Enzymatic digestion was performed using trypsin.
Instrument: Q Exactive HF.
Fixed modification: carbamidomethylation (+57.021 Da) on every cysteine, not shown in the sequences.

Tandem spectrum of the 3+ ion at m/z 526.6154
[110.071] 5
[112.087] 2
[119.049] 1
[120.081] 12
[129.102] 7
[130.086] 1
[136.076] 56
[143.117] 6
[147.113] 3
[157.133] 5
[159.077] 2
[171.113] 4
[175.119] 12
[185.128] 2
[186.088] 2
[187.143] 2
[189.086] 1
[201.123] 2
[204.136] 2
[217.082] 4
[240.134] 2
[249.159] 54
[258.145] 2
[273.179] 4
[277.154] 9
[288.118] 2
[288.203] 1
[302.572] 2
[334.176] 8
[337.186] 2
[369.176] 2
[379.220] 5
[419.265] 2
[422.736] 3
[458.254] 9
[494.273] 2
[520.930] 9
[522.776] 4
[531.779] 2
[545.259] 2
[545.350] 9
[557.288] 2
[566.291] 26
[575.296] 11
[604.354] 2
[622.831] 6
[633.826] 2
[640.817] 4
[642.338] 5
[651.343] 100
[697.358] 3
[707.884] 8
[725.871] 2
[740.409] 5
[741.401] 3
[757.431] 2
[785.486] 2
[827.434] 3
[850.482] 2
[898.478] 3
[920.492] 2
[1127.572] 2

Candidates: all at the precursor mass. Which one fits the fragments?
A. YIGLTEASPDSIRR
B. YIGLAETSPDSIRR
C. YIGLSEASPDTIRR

The answer is C. Tally of matched b and y ions: 7 for A, 7 for B and 14 for C.

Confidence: 99%
Assigned peaks:
- 112.087: Imm-R-NH3
- 136.076: Imm-Y
- 143.117: int(IG-CO)
- 159.077: int(AS)
- 171.113: int(IG)
- 175.119: y1+
- 189.086: int(SE-CO)
- 201.123: int(LS)
- 217.082: int(SE)
- 240.134: int(GLS-H2O)
- 249.159: a2+
- 258.145: int(GLS)
- 273.179: y4++
- 277.154: b2+
- 288.118: int(SEA)
- 334.176: b3+
- 379.220: y6++
- 422.736: y7++
- 458.254: y8++
- 522.776: y9++
- 545.350: y4+
- 557.288: y10-H2O++
- 566.291: y10++
- 622.831: y11++
- 642.338: y12-H2O++
- 651.343: y12++
- 707.884: y13++
- 740.409: y6-NH3+
- 757.431: y6+
- 827.434: y7-NH3+
- 898.478: y8-NH3+